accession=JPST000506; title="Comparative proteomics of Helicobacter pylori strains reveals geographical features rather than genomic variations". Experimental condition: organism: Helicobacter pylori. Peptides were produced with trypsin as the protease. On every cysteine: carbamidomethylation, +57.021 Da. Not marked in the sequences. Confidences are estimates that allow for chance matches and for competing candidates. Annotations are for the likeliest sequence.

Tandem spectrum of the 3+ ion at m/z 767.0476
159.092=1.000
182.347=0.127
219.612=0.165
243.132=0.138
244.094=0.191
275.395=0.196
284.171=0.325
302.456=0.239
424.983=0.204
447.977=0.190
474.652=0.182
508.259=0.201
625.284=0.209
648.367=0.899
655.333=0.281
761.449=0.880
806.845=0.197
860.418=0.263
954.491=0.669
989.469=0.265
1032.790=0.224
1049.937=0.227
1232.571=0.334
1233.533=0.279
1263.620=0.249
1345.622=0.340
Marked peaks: 284.171 y2 | 508.259 y4 | 655.333 y5 | 954.491 y7 | 860.418 b8 | 989.469 b9 | 1232.571 b11 | 1345.622 b12 | 219.612 b4-H2O++ | 243.132 internal LE | 244.094 internal EN | 159.092 immonium W
Best hit: DSRPFGSLENELWLFSHHK
ID confidence: fairly confident, 90%
Precursor error: +1.2 ppm
Protein: Coenzyme A biosynthesis bifunctional protein CoaBC (coaBC, A0A518YFP2)
Species: Helicobacter pylori
Measured neutral mass: 2298.121 Da
Order not fixed by the main ion series: D1-L8, N10-E11, W13-L14, S16-H17, H18-K19